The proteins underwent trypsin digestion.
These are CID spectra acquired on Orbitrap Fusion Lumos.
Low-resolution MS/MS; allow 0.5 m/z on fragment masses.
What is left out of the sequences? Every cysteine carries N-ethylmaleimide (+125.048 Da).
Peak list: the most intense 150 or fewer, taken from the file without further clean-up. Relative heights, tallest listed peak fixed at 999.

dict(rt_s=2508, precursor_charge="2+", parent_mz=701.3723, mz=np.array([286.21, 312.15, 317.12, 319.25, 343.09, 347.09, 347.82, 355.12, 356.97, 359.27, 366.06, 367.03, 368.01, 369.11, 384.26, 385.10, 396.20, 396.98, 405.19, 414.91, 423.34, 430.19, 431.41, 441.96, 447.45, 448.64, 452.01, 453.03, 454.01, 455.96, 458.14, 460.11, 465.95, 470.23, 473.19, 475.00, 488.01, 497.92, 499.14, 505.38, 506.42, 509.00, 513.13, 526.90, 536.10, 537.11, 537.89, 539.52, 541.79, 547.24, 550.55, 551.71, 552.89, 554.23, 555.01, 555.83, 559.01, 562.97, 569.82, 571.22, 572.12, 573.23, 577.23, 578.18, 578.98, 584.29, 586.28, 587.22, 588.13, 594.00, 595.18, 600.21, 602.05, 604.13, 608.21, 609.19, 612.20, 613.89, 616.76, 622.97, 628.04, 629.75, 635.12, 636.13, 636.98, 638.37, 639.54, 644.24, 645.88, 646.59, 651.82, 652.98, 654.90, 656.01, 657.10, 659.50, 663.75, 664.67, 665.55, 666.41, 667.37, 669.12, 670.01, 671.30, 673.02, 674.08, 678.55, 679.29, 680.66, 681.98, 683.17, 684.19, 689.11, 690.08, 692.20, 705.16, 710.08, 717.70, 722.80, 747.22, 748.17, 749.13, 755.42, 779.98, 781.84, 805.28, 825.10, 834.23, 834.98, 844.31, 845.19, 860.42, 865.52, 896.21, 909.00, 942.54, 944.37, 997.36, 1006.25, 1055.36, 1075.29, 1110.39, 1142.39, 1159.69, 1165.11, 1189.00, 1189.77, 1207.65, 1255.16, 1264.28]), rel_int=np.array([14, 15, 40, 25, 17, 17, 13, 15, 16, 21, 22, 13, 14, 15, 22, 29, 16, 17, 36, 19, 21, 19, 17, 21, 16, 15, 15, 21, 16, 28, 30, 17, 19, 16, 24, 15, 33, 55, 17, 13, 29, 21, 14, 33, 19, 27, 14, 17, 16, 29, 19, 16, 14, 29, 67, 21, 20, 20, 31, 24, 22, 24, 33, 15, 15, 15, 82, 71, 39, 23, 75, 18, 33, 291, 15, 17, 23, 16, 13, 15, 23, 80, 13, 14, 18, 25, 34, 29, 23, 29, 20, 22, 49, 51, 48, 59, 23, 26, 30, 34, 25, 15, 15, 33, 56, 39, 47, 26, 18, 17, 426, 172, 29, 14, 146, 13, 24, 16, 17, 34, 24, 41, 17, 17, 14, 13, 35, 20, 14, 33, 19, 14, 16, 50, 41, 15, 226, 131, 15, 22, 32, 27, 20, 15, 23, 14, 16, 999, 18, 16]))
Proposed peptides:
1. GHPLTADYSLSLK (almost certain)
Mods: none
Cleavages seen: 7 of 12
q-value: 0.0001
Peak labels:
b4 405.19
y5 547.24
b6 577.23
b6 13C 578.18
y11^2 604.13
y9 997.36
b10 1055.36
y10 1110.39
b11 1142.39
y11 1207.65